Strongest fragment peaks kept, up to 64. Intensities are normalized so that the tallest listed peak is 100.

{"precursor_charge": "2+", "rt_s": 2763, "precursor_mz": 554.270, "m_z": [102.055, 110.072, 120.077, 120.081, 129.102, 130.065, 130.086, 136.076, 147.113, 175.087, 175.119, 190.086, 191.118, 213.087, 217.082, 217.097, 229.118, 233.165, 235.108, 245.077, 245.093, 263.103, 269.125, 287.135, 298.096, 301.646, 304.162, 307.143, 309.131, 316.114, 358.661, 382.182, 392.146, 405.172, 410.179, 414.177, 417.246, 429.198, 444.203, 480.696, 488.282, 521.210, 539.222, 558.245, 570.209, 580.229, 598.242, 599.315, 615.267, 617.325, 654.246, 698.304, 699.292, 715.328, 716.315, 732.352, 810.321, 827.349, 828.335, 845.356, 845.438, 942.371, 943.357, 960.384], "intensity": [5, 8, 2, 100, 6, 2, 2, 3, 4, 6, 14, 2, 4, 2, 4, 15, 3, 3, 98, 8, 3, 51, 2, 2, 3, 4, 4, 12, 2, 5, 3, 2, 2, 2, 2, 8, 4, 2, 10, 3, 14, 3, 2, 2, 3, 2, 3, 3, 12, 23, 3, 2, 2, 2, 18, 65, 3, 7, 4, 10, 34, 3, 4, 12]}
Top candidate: DFIDEALER, 99%
Mods: none
Cleavages seen: 7 of 8
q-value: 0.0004
Taxon: Xenopus laevis
Precursor neutral mass: 1106.525 Da
Order not fixed by the main ion series: D1-F2
Assignments: 175.119 is y1+; 304.162 is y2+; 417.246 is y3+; 488.282 is y4+; 617.325 is y5+; 732.352 is y6+; 845.438 is y7+; 263.103 is b2+; 287.135 is y2-NH3+; 599.315 is y5-H2O+; 715.328 is y6-NH3+; 245.093 is b2-H2O+; 235.108 is a2+; 217.082 is internal DE-CO; 229.118 is internal ID; 245.077 is internal DE; 316.114 is internal DEA; 429.198 is internal IDEA; 102.055 is E immonium; 120.081 is F immonium

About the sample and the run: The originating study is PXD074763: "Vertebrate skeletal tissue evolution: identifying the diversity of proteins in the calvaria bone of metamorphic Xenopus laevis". In terms of species, the sample is from Xenopus laevis. Recorded for this sample: material: calvaria bone (frontoparietal); time: stage NF60 (metamorphic tadpole). Proteins were cut into peptides with trypsin. Acquisition: HCD on Q Exactive HF-X.